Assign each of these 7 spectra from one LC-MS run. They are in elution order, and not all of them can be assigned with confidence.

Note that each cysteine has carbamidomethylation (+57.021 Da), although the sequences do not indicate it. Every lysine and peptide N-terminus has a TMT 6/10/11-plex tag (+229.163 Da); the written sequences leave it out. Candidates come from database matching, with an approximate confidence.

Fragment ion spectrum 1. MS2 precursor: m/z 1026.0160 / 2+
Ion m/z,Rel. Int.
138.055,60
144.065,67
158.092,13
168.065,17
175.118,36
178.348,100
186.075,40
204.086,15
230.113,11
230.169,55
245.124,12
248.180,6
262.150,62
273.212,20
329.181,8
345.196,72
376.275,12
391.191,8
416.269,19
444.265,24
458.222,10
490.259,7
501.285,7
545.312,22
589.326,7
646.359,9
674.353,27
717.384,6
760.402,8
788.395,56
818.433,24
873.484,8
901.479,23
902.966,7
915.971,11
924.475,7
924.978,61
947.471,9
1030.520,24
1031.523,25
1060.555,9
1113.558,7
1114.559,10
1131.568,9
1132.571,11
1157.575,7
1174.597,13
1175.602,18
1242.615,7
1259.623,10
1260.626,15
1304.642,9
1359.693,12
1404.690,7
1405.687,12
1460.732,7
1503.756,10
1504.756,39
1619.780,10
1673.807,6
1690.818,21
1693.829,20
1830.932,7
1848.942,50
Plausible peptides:
* DVTENLETQVVESR with O-linked sugar of composition HexNAc1 (+203.079 Da); the site is not settled	fairly high, 90%
Peak identities: 138.055 = HexNAc fragment oxonium | 144.065 = HexNAc fragment oxonium | 158.092 = y1-NH3 | 168.065 = HexNAc-2H2O oxonium | 175.118 = y1 | 186.075 = HexNAc-H2O oxonium | 204.086 = HexNAc oxonium | 230.113 = TQ internal | 230.169 = tag ion | 245.124 = y2-NH3 | 262.150 = y2 | 329.181 = TQV internal | 345.196 = b1 | 391.191 = y3 | 416.269 = a2 | 444.265 = b2 | 458.222 = TENL internal | 490.259 = y4 | 545.312 = b3 | 589.326 = y5 | 646.359 = a4 | 674.353 = b4 | 717.384 = y6 | 760.402 = a5 | 788.395 = b5 | 818.433 = y7 | 873.484 = a6 | 901.479 = b6 | 924.475 = Y0 2+ | 947.471 = y8 | 1030.520 = b7 | 1031.523 = b7 isotope | 1060.555 = y9 | 1113.558 = b8-H2O | 1131.568 = b8 | 1132.571 = b8 isotope | 1157.575 = y10-NH3 | 1174.597 = y10 | 1175.602 = y10 isotope | 1259.623 = b9 | 1404.690 = y12 | 1405.687 = y12 isotope | 1503.756 = y13

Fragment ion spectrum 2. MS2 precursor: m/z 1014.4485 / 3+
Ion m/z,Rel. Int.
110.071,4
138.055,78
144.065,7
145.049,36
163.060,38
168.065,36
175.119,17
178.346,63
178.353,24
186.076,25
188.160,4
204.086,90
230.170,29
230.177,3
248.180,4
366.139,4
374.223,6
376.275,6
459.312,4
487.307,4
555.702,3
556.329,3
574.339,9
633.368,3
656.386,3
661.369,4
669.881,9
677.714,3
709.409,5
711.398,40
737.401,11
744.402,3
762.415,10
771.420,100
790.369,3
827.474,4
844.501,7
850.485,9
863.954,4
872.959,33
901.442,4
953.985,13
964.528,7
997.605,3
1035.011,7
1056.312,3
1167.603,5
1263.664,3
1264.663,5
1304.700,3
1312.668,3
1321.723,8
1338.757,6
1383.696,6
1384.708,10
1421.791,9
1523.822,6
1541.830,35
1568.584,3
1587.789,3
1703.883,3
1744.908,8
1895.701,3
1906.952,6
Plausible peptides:
* GSLSYLN[+1702.5813]VTR	fairly high, 90%
Calculated mass: 3040.3319 Da
Matched intensity: 62%
Peak identities: 138.055 = HexNAc fragment oxonium | 144.065 = HexNAc fragment oxonium | 168.065 = HexNAc-2H2O oxonium | 175.119 = y1 | 186.076 = HexNAc-H2O oxonium | 204.086 = HexNAc oxonium | 230.170 = tag ion | 366.139 = HexHexNAc oxonium | 374.223 = b2 | 459.312 = a3 | 487.307 = b3 | 556.329 = b4-H2O | 574.339 = b4 | 669.881 = Y0 2+ | 709.409 = a5 | 737.401 = b5 | 771.420 = Y1 2+ | 850.485 = b6 | 872.959 = Y2 2+ | 953.985 = Y3 2+ | 964.528 = b7 | 1035.011 = Y4 2+ | 1338.757 = Y0 | 1541.830 = Y1 | 1744.908 = Y2 | 1906.952 = Y3

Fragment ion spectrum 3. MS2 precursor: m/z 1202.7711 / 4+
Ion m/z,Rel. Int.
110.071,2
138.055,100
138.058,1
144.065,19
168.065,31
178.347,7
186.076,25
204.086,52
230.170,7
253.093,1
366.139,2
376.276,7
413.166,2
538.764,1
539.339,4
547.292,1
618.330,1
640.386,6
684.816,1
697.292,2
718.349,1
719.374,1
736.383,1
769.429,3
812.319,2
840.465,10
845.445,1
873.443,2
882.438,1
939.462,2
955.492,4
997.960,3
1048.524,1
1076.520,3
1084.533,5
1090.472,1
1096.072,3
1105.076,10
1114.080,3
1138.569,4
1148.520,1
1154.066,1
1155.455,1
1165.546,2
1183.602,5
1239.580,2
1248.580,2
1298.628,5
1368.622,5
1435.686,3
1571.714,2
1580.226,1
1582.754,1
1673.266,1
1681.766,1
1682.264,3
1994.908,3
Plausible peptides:
* NATYGHYEPGEEFHDVEDAETYK carrying about 1648 Da of N-glycan of unsettled composition, taking the precursor as the M+1 isotope peak	fairly high, 90%
Peak identities: 110.071 = H immonium | 138.055 = HexNAc fragment oxonium | 144.065 = HexNAc fragment oxonium | 168.065 = HexNAc-2H2O oxonium | 186.076 = HexNAc-H2O oxonium | 204.086 = HexNAc oxonium | 230.170 = tag ion | 253.093 = HD internal | 366.139 = HexHexNAc oxonium | 376.276 = y1 | 413.166 = EPGE internal | 539.339 = y2 | 640.386 = y3 | 697.292 = PGEEFH internal | 718.349 = y10 2+ | 736.383 = b5 | 769.429 = y4 | 840.465 = y5 | 845.445 = a6 | 873.443 = b6 | 955.492 = y6 | 997.960 = y15 2+ | 1084.533 = y7 | 1148.520 = b8-NH3 | 1165.546 = b8 | 1183.602 = y8 | 1298.628 = y9 | 1435.686 = y10 | 1580.226 = Y0 2+ | 1582.754 = y11 | 1681.766 = Y1 2+ | 1682.264 = Y1 2+ isotope | 1994.908 = y15

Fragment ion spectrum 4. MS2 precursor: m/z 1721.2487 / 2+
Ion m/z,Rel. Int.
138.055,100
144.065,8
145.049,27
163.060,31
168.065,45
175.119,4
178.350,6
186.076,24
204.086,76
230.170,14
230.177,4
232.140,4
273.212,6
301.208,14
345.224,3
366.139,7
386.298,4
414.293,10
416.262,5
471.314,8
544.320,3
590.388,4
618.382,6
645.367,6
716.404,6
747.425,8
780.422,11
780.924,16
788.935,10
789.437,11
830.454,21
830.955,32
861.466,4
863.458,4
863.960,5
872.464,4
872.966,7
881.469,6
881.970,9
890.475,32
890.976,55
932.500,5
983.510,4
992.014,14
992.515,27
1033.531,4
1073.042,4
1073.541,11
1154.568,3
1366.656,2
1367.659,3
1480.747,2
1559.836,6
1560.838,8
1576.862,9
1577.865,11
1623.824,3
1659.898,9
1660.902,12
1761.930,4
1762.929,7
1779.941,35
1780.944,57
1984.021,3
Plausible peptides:
* ALGFEN[+1864.6342]ATQALGR	fairly high, 90%
Calculated mass: 3440.4914 Da
Matched intensity: 74%
Peak identities: 138.055 = HexNAc fragment oxonium | 144.065 = HexNAc fragment oxonium | 168.065 = HexNAc-2H2O oxonium | 175.119 = y1 | 186.076 = HexNAc-H2O oxonium | 204.086 = HexNAc oxonium | 230.170 = tag ion | 232.140 = y2 | 273.212 = a1 | 301.208 = b1 | 345.224 = y3 | 366.139 = HexHexNAc oxonium | 386.298 = a2 | 414.293 = b2 | 416.262 = y4 | 471.314 = b3 | 544.320 = y5 | 590.388 = a4 | 618.382 = b4 | 645.367 = y6 | 716.404 = y7 | 747.425 = b5 | 788.935 = Y0 2+ | 789.437 = Y0 2+ isotope | 830.454 = y8 | 861.466 = b6 | 890.475 = Y1 2+ | 890.976 = Y1 2+ isotope | 932.500 = b7 | 992.014 = Y2 2+ | 992.515 = Y2 2+ isotope | 1073.042 = Y3 2+ | 1073.541 = Y3 2+ isotope | 1576.862 = Y0 | 1577.865 = Y0 isotope | 1779.941 = Y1 | 1780.944 = Y1 isotope

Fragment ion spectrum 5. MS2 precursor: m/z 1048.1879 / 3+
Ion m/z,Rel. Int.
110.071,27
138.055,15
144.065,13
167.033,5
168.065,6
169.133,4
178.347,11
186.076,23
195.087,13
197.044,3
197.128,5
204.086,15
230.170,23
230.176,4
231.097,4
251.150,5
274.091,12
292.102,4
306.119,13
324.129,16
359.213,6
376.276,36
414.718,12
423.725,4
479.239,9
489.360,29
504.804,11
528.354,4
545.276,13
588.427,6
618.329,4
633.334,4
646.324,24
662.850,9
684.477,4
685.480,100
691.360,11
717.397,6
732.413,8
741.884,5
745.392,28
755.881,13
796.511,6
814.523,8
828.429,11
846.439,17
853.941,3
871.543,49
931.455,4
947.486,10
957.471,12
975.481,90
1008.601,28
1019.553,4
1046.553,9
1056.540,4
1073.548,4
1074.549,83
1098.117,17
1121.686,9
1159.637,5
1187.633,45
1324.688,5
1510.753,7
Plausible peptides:
* EGETVTEVIHGEPVIK with O-linked sugar of composition HexNAc1Hex1NeuAc2 (+947.323 Da); the site is not settled	fairly high, 90%
Peak identities: 110.071 = H immonium | 138.055 = HexNAc fragment oxonium | 144.065 = HexNAc fragment oxonium | 168.065 = HexNAc-2H2O oxonium | 169.133 = PV-CO internal | 186.076 = HexNAc-H2O oxonium | 195.087 = HG internal | 197.128 = PV internal | 204.086 = HexNAc oxonium | 230.170 = tag ion | 231.097 = ET internal | 251.150 = IH internal | 274.091 = NeuAc-H2O oxonium | 292.102 = NeuAc oxonium | 306.119 = HGE-H2O internal | 324.129 = HGE internal | 359.213 = b1 | 376.276 = y1 | 489.360 = y2 | 504.804 = y7 2+ | 545.276 = b3 | 588.427 = y3 | 618.329 = a4 | 646.324 = b4 | 662.850 = b10 2+ | 685.480 = y4 | 691.360 = b11 2+ | 717.397 = a5 | 732.413 = Y0 3+ | 745.392 = b5 | 755.881 = b12 2+ | 796.511 = y5-H2O | 814.523 = y5 | 828.429 = b6-H2O | 846.439 = b6 | 853.941 = b14 2+ | 871.543 = y6 | 947.486 = a7 | 957.471 = b7-H2O | 975.481 = b7 | 1008.601 = y7 | 1046.553 = a8 | 1056.540 = b8-H2O | 1074.549 = b8 | 1098.117 = Y0 2+ | 1121.686 = y8 | 1159.637 = a9 | 1187.633 = b9 | 1324.688 = b10 | 1510.753 = b12

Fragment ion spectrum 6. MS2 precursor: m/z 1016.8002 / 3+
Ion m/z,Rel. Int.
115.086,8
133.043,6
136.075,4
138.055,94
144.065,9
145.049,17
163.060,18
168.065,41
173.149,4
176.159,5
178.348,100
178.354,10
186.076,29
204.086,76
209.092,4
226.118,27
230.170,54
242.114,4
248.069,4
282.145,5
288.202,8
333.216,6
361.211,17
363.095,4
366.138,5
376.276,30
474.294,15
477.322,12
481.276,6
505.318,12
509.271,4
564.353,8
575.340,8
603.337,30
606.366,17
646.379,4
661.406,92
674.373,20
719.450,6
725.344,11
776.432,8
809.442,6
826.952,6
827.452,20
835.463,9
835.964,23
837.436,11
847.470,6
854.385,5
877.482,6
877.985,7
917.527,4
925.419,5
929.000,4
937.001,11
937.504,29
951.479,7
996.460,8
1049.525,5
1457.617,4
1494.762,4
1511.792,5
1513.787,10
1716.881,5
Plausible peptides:
* MLEAYN[+1378.4757]LTEK	fairly high, 90%
Calculated mass: 3047.3919 Da
Matched intensity: 50%
Peak identities: 136.075 = Y immonium | 138.055 = HexNAc fragment oxonium | 144.065 = HexNAc fragment oxonium | 168.065 = HexNAc-2H2O oxonium | 186.076 = HexNAc-H2O oxonium | 204.086 = HexNAc oxonium | 230.170 = tag ion | 333.216 = a1 | 361.211 = b1 | 366.138 = HexHexNAc oxonium | 376.276 = y1 | 474.294 = b2 | 505.318 = y2 | 575.340 = a3 | 603.337 = b3 | 606.366 = y3 | 646.379 = a4 | 674.373 = b4 | 719.450 = y4 | 809.442 = a5 | 835.463 = Y0 2+ | 837.436 = b5 | 937.001 = Y1 2+ | 951.479 = b6

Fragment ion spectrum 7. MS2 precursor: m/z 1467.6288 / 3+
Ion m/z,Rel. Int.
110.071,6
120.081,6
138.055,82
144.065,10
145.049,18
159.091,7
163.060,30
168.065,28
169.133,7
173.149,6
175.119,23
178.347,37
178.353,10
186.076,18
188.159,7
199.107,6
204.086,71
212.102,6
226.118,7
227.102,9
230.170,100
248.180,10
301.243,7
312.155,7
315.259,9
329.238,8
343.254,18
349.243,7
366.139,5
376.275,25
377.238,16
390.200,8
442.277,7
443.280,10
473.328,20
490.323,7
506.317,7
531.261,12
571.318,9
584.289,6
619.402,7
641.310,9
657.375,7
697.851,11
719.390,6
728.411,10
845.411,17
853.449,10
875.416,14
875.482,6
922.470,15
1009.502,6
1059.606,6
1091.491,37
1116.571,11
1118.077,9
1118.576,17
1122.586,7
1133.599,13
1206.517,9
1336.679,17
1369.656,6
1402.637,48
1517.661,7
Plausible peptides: no peptide assigned

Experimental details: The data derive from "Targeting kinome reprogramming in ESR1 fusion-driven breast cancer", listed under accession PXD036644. Species listed for the study: Homo sapiens and Mus musculus. Cryo-pulverized tumors lysed in 8M urea, LysC/trypsin digested, TMT11 labelled, high-pH RP fractionated (96 to 25 fractions); Fe-NTA phosphopeptide enrichment; Easy-nLC 1200 with Orbitrap Fusion Lumos, HCD. Protease used: trypsin. Peptides were fragmented with HCD.